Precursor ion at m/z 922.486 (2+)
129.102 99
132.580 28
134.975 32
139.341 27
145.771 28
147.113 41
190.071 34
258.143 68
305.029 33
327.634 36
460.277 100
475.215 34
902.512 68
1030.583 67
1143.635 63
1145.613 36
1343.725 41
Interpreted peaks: y(1) = 147.113 | y(4) = 460.277 | y(8) = 902.512 | y(9) = 1030.583 | y(12) = 1343.725 | b(3) = 258.143 | y(1)-H2O = 129.102
ID: LGSNEEALQTIVEAIEK
Est. probability: 0.90
Modifications: none | Calculated monoisotopic mass: 1842.9575 Da | Matched intensity: 58% | Bond coverage: 6 of 16 | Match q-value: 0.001 | Neutral mass: 1842.957 Da | Termini: one end was not made by the enzyme

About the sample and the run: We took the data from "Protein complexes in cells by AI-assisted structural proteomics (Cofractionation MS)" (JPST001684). Sample origin: Bacillus subtilis subsp. subtilis str. 168. Sample details: strain: 168. Digestion of the proteins employed trypsin. The spectra were recorded on Q Exactive.